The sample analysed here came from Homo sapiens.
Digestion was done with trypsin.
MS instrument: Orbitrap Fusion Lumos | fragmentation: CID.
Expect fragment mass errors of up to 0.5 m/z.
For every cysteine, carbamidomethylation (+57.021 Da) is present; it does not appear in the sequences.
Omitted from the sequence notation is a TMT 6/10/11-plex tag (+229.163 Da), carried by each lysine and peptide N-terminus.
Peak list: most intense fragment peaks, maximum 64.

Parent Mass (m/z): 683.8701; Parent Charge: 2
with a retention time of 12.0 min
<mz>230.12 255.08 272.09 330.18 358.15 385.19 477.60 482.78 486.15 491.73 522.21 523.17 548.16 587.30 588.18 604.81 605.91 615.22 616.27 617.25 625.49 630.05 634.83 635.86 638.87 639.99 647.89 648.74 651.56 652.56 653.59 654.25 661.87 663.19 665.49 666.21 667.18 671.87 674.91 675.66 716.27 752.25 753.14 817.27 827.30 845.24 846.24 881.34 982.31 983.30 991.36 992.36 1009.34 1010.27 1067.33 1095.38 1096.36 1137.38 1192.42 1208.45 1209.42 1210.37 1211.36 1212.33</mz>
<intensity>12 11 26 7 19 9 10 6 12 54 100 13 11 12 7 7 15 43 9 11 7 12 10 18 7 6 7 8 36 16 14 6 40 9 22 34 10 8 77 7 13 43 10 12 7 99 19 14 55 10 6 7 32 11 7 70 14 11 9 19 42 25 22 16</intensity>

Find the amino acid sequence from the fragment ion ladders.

The precursor, m/z 683.8701 with charge state 2+, has neutral mass 1365.726 Da.

y series, C-terminal end first, starting from the mass of water plus a proton (19.018):
y2 272.09: +253.07 = a gap that fits P + R (order open)
y3 385.19: +113.10 = L/I
y4 522.21: +137.02 = H
y6 752.25: +230.04 = a gap that fits D + D, or E + T, or M + V (order open)
y7 881.34: +129.09 = E
y8 1009.34: +128.00 = Q
End of the y ladder to MH+: 357.39 = Q with the terminal +229.16

We read the b series from the N-terminus, starting from a proton (1.007):
b1 358.15: +357.14 = Q with the terminal +229.16
b2 486.15: +128.00 = Q
b3 615.22: +129.07 = E
b4 716.27: +101.05 = T
b5 845.24: +128.97 = E
b6 982.31: +137.07 = H
b7 1095.38: +113.07 = L/I
b8 1192.42: +97.04 = P
Final b -> MH+ less water: 156.30 = R

The peptide that matches is QQETEHIPR, with a calculated mass of 1365.720 Da. Caveat: nothing in these steps tells L from I.

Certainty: high
Fragment ions: 272.09 is y2, 385.19 is y3, 522.21 is y4, 752.25 is y6, 881.34 is y7, 1009.34 is y8, 358.15 is b1, 486.15 is b2, 615.22 is b3, 716.27 is b4, 845.24 is b5, 982.31 is b6, 491.73 is b6++, 1095.38 is b7, 548.16 is b7++, 1192.42 is b8, 255.08 is y2-NH3, 991.36 is y8-H2O, 992.36 is y8-NH3, 827.30 is b5-H2O, 330.18 is a1, 587.30 is a3, 817.27 is a5, 674.91 is precursor-H2O++, 523.17 is y4 iso1, 616.27 is b3 iso1, 753.14 is y6 iso1, 846.24 is b5 iso1, 983.30 is b6 iso1, 1010.27 is y8 iso1, 1096.36 is b7 iso1